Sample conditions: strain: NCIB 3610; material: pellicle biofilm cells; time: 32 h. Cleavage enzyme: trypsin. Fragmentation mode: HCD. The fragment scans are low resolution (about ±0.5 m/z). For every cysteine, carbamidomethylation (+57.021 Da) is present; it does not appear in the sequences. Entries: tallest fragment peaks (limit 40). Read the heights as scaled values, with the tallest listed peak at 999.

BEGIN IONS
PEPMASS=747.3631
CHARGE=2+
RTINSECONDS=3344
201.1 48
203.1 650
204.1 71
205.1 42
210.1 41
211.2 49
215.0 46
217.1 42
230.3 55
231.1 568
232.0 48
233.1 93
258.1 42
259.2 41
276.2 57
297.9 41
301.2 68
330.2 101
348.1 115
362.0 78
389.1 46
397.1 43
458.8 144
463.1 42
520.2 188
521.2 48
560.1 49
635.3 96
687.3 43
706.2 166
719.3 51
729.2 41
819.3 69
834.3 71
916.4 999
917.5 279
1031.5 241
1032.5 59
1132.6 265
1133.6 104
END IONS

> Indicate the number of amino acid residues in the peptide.
Residue count: 13.

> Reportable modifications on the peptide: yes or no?
None.

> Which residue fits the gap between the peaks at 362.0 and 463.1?
Observed 101.1, residue mass 101.0, matched to threonine (T).

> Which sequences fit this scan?
  MVMTDPIADMLTR | 99%

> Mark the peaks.
916.4  y8
203.1  a2
231.1  b2
917.5  y8 isotope
1132.6  y10
1031.5  y9
520.2  y4
706.2  y6
458.8  y8 2+
1133.6  y10 isotope
635.3  y5
362.0  b3
819.3  y7
1032.5  y9 isotope
276.2  y2
560.1  b5-H2O
521.2  y4 isotope
389.1  y3
258.1  y2-H2O
463.1  b4

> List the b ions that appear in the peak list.
b2, b3 and b4.

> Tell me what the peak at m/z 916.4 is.
Ion: y8. m/z: 916.4. Corresponds to the last 8 residues (PIADMLTR), charge 1+.

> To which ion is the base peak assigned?
At m/z 916.4 the ion is y8, which denotes the last 8 residues (PIADMLTR), charge 1+.

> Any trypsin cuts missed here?
No missed cleavages.